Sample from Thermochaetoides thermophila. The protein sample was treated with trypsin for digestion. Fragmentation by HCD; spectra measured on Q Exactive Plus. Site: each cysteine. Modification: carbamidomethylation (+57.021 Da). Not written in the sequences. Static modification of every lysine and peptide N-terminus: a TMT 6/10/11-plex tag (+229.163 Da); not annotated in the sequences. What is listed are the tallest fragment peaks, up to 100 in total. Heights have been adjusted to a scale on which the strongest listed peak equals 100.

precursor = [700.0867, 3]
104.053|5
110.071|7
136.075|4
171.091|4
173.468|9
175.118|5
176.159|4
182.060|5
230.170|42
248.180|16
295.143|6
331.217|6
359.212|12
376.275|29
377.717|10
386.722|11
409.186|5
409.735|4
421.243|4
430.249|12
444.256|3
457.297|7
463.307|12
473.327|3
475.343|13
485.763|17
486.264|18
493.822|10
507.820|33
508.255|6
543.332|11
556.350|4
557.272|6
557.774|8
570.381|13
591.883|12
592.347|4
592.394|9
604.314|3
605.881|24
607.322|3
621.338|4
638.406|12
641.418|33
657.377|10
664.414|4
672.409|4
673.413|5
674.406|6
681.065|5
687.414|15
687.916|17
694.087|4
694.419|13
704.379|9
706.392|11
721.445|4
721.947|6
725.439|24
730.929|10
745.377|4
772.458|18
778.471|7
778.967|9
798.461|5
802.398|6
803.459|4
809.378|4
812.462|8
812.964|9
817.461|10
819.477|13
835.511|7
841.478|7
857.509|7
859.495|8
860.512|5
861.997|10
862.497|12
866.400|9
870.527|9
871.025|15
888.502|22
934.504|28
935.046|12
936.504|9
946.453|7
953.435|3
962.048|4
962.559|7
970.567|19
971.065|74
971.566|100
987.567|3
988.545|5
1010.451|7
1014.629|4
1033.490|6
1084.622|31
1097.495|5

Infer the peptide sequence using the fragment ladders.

Neutral precursor mass: 2097.238 Da, from m/z 700.0867 at charge 3+.

y series from the C-terminal end, starting value H2O + H+ (19.018):
y1 376.275: +357.257 = K(+229.16)
y2 475.343: +99.068 = V
y3 638.406: +163.063 = Y
y4 725.439: +87.033 = S
y5 888.502: +163.063 = Y
y6 987.567: +99.065 = V
y7 1084.622: +97.055 = P
Last y -> MH+ (whole peptide): 1013.62 = a gap, not read here

b ladder as read from the N-terminus, with a proton (1.007) as the base:
b1 359.212: +358.205 = E with the terminal +229.16
b2 430.249: +71.037 = A
b3 543.332: +113.083 = L/I
b4 657.377: +114.045 = N
b5 1014.629: +357.252 = K(+229.16)

Assigned peptide EAINKPVYSYVK, theoretical mass 2097.244 Da. These steps cannot tell L from I.

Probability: 0.99
Peaks accounted for: {"136.08": "immonium Y", "230.17": "tag ion", "331.22": "a1", "359.21": "b1", "376.28": "y1", "430.25": "b2", "475.34": "y2", "507.82": "b5 2+", "543.33": "b3", "556.35": "b6 2+", "605.88": "b7 2+", "638.41": "y3", "657.38": "b4", "687.41": "b8 2+", "687.92": "b8 2+ M+1", "694.09": "precursor-H2O 3+", "694.42": "precursor-NH3 3+", "721.45": "y8 2+", "721.95": "y8 2+ M+1", "725.44": "y4", "730.93": "b9 2+", "778.47": "y9 2+", "778.97": "y9 2+ M+1", "803.46": "b10-H2O 2+", "812.46": "b10 2+", "812.96": "b10 2+ M+1", "862.00": "b11 2+", "862.50": "b11 2+ M+1", "870.53": "y11 2+", "871.03": "y11 2+ M+1", "888.50": "y5", "987.57": "y6", "1014.63": "b5", "1084.62": "y7"}